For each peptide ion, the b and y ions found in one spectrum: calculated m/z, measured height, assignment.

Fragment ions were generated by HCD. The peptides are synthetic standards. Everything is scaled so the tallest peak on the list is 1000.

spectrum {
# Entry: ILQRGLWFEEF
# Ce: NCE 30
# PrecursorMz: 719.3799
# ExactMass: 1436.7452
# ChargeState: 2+
            ProductMz    relative abundance                   Ion
=================================================================
              166.086                   793                    y1
              227.175                   127                    b2
              295.129                   222                    y2
              355.234                    48                    b3
              424.171                    79                    y3
              434.264                   111                b7(2+)
              507.798                   159                b8(2+)
              511.335                   111                    b4
              568.357                    79                    b5
              571.240                    63                    y4
              572.319                   143                b9(2+)
              636.840                    48               b10(2+)
              681.441                   556                    b6
              867.520                  1000                    b7
             1014.588                   651                    b8
             1083.526                    63                    y8
             1143.631                   873                    b9
             1211.584                   159                    y9
             1272.674                   254                   b10
             1324.668                    48                   y10
}

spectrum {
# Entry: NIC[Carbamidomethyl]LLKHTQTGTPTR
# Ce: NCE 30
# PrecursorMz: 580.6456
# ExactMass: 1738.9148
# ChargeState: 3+
            ProductMz    relative abundance                   Ion
=================================================================
              175.119                    60                    y1
              228.134                   180                    b2
              373.219                    80                    y3
              388.165                    80                    b3
              431.225                    20                y8(2+)
              474.267                    30                    y4
              499.754                   140                y9(2+)
              501.249                    30                    b4
              531.289                   150                    y5
              554.800                    50                b9(2+)
              563.802                   160               y10(2+)
              614.333                    20                    b5
              620.344                   160               y11(2+)
              632.336                   220                    y6
              676.886                   210               y12(2+)
              756.901                  1000               y13(2+)
              760.395                   100                    y7
              813.443                    20               y14(2+)
              861.442                   170                    y8
              998.501                   170                    y9
             1126.596                    30                   y10
             1239.680                    10                   y11
}

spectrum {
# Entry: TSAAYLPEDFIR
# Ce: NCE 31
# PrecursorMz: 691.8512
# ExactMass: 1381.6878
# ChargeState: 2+
            ProductMz    relative abundance                   Ion
=================================================================
              175.119                    80                    y1
              189.087                    60                    b2
              260.124                   150                    b3
              288.203                    30                    y2
              331.161                   130                    b4
              388.701                    40                y6(2+)
              435.271                   110                    y3
              494.225                    50                    b5
              550.298                    60                    y4
              562.293                    20                y9(2+)
              607.309                    20                    b6
              679.341                    20                    y5
              776.394                  1000                    y6
              889.478                   370                    y7
             1052.541                   360                    y8
             1123.578                   190                    y9
             1194.615                   110                   y10
}

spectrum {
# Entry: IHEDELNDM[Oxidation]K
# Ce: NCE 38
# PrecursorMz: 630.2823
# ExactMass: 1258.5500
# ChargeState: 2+
            ProductMz    relative abundance                   Ion
=================================================================
              147.113                   160                    y1
              251.150                  1000                    b2
              294.148                   460                    y2
              380.193                   220                    b3
              409.175                   110                    y3
              495.220                    70                    b4
              505.211                    10                y8(2+)
              523.218                   100                    y4
              573.740                   230                y9(2+)
              624.262                   230                    b5
              636.302                    50                    y5
              737.346                    80                    b6
              765.345                    40                    y6
              851.389                    20                    b7
              880.372                   100                    y7
              966.416                    70                    b8
             1009.414                   150                    y8
             1146.473                    10                    y9
}